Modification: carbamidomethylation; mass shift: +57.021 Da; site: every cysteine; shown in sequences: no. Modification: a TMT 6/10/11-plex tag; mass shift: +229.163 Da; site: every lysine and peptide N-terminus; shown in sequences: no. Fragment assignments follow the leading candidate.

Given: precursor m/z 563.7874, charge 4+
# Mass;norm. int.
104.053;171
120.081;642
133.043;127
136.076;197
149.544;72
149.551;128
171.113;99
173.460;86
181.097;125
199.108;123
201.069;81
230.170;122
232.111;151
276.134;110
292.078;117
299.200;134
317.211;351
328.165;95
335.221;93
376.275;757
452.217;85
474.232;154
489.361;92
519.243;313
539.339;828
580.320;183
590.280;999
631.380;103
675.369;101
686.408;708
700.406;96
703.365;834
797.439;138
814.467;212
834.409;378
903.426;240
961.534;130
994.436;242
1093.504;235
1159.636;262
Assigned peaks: imm(M) (104.05), imm(F) (120.08), imm(C(cam)) (133.04), imm(Y) (136.08), internal-PT-CO (171.11), internal-PT-H2O (181.10), internal-PT (199.11), whole tag (230.17), internal-FQ (276.13), internal-MC (292.08), y1 (376.28), internal-PTFQ (474.23), b2 (519.24), y2 (539.34), y7++ (580.32), b3 (590.28), a4 (675.37), y3 (686.41), b4 (703.37), y4-NH3 (797.44), y4 (814.47), b5 (834.41), y5 (961.53), b6 (994.44), b7 (1093.50), y7 (1159.64)
Ranking:
1) ECAIMCVPTFQFYK (0.99)
Modifications: only the fixed ones
Chemical formula: C97[13C]8H160N20[15N]2O26S3
Calculated monoisotopic mass: 2251.1245 Da
Protein match: Thioredoxin domain-containing protein 2 (TXNDC2, Q86VQ3)
Protein positions: 516-529
Taxon: Homo sapiens

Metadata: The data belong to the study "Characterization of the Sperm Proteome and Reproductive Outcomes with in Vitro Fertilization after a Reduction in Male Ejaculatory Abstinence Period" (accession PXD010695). Sample species: Homo sapiens. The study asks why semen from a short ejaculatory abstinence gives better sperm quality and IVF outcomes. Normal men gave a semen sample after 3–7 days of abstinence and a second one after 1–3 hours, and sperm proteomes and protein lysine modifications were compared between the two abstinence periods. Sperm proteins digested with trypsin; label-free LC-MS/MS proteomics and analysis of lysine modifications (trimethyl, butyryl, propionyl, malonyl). The sample: material: sperm from semen; clinical group: normal. The sample was digested using trypsin. The peptide ions were fragmented by HCD; the mass spectrometer was Orbitrap Fusion.